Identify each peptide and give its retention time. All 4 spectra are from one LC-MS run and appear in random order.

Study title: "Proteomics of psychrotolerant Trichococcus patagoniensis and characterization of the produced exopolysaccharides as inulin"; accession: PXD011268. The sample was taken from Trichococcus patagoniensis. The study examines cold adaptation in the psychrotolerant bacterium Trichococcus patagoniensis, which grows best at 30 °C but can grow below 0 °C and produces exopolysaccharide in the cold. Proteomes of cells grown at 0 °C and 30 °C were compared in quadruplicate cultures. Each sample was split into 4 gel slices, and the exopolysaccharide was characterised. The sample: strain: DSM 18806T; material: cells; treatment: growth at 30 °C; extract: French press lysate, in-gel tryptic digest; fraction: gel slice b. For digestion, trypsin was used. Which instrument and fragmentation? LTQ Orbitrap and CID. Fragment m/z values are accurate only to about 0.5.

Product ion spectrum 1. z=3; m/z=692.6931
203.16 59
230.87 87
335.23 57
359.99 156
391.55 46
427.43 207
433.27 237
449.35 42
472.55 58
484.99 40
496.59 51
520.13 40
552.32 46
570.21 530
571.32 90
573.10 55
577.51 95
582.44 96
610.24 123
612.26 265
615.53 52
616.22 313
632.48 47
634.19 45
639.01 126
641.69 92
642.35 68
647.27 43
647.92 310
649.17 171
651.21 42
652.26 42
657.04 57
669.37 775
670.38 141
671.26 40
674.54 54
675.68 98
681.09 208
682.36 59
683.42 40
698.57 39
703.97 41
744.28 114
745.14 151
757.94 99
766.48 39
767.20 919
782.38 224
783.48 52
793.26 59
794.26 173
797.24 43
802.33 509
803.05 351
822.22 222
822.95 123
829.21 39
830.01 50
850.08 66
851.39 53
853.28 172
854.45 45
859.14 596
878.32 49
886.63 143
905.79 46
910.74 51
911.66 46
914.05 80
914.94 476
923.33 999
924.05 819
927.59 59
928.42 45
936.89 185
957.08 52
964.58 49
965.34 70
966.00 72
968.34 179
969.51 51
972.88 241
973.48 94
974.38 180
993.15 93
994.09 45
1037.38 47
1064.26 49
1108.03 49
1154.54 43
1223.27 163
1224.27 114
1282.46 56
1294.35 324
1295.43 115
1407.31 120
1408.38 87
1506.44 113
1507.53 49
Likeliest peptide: MVEIAHLENADAIVHGATGK
ID confidence: confident
Runners-up: -
Fragment matches: y5 = 433.27; y6 = 570.21; y7 = 669.37; y7++ = 335.23; y8 = 782.38; y8++ = 391.55; y9 = 853.28; y9++ = 427.43; y10 = 968.34; y11++ = 520.13; y12++ = 577.51; y13 = 1282.46; y13++ = 641.69; y15++ = 767.20; y16++ = 802.33; y17++ = 859.14; y18+++ = 616.22; y19++ = 972.88; b2 = 230.87; b3 = 359.99; b6 = 681.09; b7 = 794.26; b9 = 1037.38; b11 = 1223.27; b11++ = 612.26; b12 = 1294.35; b12++ = 647.92; b13 = 1407.31; b14 = 1506.44; b15++ = 822.22; b17++ = 886.63; b18++ = 936.89; b19++ = 965.34; y7-H2O = 651.21; y7-NH3 = 652.26; y15-H2O++ = 757.94; b14-H2O++ or b14-NH3++ = 745.14; b8 or y18++ = 923.33; y6 13C = 571.32; y7 13C = 670.38; y8 13C = 783.48; y9 13C = 854.45; y10 13C = 969.51; b11 13C = 1224.27; b12 13C = 1295.43; b13 13C = 1408.38; b14 13C = 1507.53
Recorded at 33.1 min

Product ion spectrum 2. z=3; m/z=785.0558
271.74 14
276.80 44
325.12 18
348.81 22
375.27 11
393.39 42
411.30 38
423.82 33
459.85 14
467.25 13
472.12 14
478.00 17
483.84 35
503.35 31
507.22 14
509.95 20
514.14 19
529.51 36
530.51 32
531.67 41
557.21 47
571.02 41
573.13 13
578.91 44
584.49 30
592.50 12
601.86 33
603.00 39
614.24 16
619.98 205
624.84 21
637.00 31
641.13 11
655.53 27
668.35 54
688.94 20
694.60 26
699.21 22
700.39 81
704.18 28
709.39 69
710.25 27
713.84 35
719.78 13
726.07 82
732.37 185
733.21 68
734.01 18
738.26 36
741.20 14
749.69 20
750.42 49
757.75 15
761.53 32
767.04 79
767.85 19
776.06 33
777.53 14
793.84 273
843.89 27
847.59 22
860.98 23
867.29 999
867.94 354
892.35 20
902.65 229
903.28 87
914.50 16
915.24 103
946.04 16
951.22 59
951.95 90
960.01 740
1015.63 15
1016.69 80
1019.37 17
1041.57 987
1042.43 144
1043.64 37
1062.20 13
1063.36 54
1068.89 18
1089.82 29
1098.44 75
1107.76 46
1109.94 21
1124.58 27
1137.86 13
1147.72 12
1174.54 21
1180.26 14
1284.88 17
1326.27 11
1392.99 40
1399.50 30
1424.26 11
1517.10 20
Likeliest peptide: ASIYNAFPYEGVKELTEFM[Oxidation]K
ID confidence: confident
Runners-up: -
Fragment matches: y13++ = 793.84; y14++ = 867.29; y15++ = 902.65; y16++ = 960.01; y17++ = 1041.57; y18+++ = 732.37; b6 = 619.98; b16++ = 892.35; b6-NH3 = 603.00
Recorded at 45.3 min

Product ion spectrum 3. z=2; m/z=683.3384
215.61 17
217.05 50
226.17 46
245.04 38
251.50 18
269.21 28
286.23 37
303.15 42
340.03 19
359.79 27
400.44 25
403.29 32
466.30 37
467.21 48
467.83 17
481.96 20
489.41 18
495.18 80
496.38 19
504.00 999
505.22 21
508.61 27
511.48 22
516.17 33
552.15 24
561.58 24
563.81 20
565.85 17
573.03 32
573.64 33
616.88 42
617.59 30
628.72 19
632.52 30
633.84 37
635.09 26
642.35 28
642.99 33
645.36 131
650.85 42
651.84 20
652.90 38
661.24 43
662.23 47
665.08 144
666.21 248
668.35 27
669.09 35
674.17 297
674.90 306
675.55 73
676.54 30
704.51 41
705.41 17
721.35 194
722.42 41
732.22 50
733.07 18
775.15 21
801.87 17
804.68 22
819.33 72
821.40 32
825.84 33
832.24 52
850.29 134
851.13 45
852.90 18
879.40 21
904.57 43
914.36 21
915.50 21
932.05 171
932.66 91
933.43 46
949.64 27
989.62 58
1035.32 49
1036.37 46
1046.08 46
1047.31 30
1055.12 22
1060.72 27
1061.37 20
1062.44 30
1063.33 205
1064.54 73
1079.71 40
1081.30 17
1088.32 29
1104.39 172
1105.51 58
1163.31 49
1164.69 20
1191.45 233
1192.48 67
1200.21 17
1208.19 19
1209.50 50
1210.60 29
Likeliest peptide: MIDRESSLMQR
ID confidence: confident
Runners-up: -
Fragment matches: y2 = 303.15; y6 = 721.35; y7 = 850.29; y8++ = 504.00; b2 = 245.04; b4 = 516.17; b5 = 645.36; b6 = 732.22; b7 = 819.33; b9 = 1063.33; b10 = 1191.45; y7-H2O = 832.24; y9-NH3 = 1104.39; b8-H2O = 914.36; a2 = 217.05; y8-H2O++ or y8-NH3++ = 495.18; precursor-H2O++ = 674.17; y6 13C = 722.42; b6 13C = 733.07; y7 13C = 851.13; y9-NH3 13C = 1105.51; b10 13C = 1192.48
Recorded at 19.2 min

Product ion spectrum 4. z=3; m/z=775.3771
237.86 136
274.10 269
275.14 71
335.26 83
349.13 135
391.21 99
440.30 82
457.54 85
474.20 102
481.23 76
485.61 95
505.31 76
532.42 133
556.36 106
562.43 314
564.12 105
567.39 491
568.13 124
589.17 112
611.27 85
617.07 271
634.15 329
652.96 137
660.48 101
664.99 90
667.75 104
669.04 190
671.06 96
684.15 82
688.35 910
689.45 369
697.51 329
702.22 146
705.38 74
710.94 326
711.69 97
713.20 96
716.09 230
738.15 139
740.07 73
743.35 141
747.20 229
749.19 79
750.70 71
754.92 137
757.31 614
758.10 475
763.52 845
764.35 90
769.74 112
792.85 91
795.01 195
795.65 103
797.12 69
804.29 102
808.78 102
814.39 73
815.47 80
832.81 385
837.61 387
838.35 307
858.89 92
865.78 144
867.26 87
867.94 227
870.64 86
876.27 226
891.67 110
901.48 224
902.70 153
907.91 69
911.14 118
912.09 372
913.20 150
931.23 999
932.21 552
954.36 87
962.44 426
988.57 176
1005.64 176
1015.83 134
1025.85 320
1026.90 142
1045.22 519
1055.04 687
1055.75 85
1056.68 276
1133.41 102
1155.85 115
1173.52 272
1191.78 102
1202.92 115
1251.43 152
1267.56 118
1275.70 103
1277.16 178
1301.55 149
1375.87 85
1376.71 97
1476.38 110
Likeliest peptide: QSGETSFLVLEKENEAGGLC[Carbamidomethyl]R
ID confidence: confident
Runners-up: -
Fragment matches: y2 = 335.26; y4 = 505.31; y5 = 562.43; y8 = 876.27; y9 = 1005.64; y10 = 1133.41; y10++ = 567.39; y12++ = 688.35; y13++ = 738.15; y15++ = 867.94; y17++ = 962.44; y19++ = 1055.04; b11 = 1191.78; b12++ = 660.48; b13-H2O++ = 716.09; b15-H2O++ = 837.61; precursor-H2O+++ = 769.74
Recorded at 32.8 min